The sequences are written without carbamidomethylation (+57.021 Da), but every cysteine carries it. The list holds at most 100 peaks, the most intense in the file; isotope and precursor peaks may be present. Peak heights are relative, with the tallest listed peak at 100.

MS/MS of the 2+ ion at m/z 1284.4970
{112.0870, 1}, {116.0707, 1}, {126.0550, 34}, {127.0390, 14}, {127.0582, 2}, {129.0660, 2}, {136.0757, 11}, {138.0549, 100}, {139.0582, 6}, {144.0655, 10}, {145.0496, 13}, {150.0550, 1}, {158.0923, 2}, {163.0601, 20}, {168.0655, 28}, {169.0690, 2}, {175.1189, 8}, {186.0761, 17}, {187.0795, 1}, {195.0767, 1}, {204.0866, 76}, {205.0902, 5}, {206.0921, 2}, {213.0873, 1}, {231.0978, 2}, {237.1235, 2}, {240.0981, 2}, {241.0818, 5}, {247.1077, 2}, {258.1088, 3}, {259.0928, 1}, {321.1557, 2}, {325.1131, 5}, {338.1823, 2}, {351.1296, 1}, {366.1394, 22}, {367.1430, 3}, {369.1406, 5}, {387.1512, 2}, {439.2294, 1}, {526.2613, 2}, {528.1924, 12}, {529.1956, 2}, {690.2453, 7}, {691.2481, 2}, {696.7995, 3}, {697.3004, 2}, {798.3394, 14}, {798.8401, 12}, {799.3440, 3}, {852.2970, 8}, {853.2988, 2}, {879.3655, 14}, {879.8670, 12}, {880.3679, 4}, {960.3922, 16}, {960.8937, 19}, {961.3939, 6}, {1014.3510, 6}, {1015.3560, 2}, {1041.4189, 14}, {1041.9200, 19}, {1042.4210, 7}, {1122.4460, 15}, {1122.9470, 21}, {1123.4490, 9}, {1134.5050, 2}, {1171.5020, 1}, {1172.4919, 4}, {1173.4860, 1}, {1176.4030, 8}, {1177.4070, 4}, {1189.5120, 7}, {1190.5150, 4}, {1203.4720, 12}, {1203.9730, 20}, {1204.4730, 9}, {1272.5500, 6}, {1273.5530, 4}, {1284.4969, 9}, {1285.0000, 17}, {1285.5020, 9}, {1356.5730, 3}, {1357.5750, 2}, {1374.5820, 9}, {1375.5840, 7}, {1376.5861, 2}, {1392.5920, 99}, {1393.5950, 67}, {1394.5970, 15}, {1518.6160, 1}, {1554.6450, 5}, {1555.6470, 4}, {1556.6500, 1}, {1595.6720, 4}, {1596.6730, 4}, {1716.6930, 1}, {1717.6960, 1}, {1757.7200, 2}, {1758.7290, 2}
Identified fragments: y(1) +R 175.12; y(2) +Y 338.18; y(3) +T 439.23; y(4) +S 526.26; b(2) +EE 259.09; b(3) +Q 387.15; y(1)-NH3 158.09; y(2)-NH3 321.16; b(2)-H2O 241.08; b(3)-H2O 369.14; a(2) 231.10; HexNAc fragment 138.05; HexNAc fragment 144.07; HexNAc-2H2O 168.07; HexNAc-H2O 186.08; HexNAc 204.09; HexHexNAc 366.14; Hex2HexNAc 528.19; Y1++ 696.80; Y2++ 798.34; Y3++ 879.37; Y4++ 960.39; Y5++ 1041.42; Y0 1189.51; Y1 1392.59; Y2 1595.67; Y3 1757.72; p++ 1284.50; internal EQ-H2O 240.10; internal EQ 258.11; immonium R-NH3 112.09; immonium Y 136.08; HexNAc fragment 13C 139.06; HexNAc-2H2O 13C 169.07; HexNAc-H2O 13C 187.08; HexNAc 13C 205.09; HexNAc 13C2 206.09; HexHexNAc 13C 367.14; Hex2HexNAc 13C 529.20; Y1++ 13C 697.30; Y2++ 13C 798.84; Y2++ 13C2 799.34; Y3++ 13C 879.87; Y3++ 13C2 880.37; Y4++ 13C 960.89; Y4++ 13C2 961.39; Y5++ 13C 1041.92; Y5++ 13C2 1042.42; Y0 13C 1190.52; p++ 13C 1285.00; p++ 13C2 1285.50; Y1 13C 1393.60; Y1 13C2 1394.60; Y2 13C 1596.67; Y3 13C 1758.73
Plausible peptides: {"EEQYN[Glycan:HexNAc2Hex6]STYR": 0.90}
PTMs: an N-glycan of composition HexNAc2Hex6 on N5
Calculated monoisotopic mass: 2566.9804 Da
Precursor error: -0.4 ppm
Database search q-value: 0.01
Residues the ladder does not order: Y4-N5

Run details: The sample was sourced from Homo sapiens. The protein sample was treated with trypsin for digestion. Analysis was carried out on Orbitrap Exploris 480.